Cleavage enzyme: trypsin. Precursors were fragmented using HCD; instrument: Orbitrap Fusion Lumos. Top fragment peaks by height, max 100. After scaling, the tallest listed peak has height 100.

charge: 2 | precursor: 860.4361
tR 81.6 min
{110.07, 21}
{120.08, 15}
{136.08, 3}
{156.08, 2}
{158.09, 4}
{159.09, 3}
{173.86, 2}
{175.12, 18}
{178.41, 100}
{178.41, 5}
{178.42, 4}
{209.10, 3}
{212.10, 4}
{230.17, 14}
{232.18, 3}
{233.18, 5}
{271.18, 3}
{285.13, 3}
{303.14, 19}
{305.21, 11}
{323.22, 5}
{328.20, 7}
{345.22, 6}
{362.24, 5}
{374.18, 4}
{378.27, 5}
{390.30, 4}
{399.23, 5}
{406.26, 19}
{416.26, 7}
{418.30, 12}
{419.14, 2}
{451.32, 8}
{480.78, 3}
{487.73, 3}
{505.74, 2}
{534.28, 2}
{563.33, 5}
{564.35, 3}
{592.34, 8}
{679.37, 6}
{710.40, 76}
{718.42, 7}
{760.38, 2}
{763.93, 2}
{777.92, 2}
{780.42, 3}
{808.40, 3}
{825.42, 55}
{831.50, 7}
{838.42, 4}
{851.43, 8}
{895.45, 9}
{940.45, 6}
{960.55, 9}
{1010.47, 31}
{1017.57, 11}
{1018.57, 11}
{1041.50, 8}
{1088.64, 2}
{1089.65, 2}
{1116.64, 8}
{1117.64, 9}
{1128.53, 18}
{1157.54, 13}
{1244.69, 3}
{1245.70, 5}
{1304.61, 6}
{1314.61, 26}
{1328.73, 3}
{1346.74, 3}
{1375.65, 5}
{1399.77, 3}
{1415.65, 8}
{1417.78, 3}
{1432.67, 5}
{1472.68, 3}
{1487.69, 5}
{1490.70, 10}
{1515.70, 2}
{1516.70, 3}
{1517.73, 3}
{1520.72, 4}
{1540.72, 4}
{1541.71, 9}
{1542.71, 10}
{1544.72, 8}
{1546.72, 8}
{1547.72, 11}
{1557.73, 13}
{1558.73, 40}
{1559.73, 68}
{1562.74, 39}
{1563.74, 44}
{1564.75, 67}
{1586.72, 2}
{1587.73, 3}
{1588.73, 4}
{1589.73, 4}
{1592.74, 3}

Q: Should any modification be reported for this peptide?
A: Yes, the peptide bears a TMTpro tag on the N-terminus.

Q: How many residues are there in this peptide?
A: It contains 12 residues.

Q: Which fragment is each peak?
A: 175.12 -> y(1) +R, 345.22 -> y(3) +GL, 416.26 -> y(4) +A, 563.33 -> y(5) +F, 710.40 -> y(6) +F, 825.42 -> y(7) +D, 940.45 -> y(8) +D, 1041.50 -> y(9) +T, 1128.53 -> y(10) +S, 1314.61 -> y(11) +W, 406.26 -> b(1) +(+304.21)-T, 592.34 -> b(2) +W, 679.37 -> b(3) +S, 780.42 -> b(4) +T, 895.45 -> b(5) +D, 1010.47 -> b(6) +D, 1157.54 -> b(7) +F, 1304.61 -> b(8) +F, 1375.65 -> b(9) +A, 1432.67 -> b(10) +G, 158.09 -> y(1)-17, 271.18 -> y(2)-17, 328.20 -> y(3)-17, 399.23 -> y(4)-17, 808.40 -> y(7)-17, 378.27 -> a(1), 564.35 -> a(2), 851.43 -> parent-18^2, 419.14 -> int STDD, 120.08 -> imm(F), 159.09 -> imm(W), 305.21 -> intact tag

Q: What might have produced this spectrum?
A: (+304.21)-TWSTDDFFAGLR
Confidence in the match: 99%
Lower-ranked matches: none

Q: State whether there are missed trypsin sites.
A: It has none.

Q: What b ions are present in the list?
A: b1, b2, b3, b4, b5, b6, b7, b8, b9 and b10.

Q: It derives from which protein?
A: WD repeat-containing protein 55 (WDR55, Q9H6Y2), residues 352 to 363.

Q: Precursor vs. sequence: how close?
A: m/z calculated: 860.4367. Resulting error: -0.7 ppm.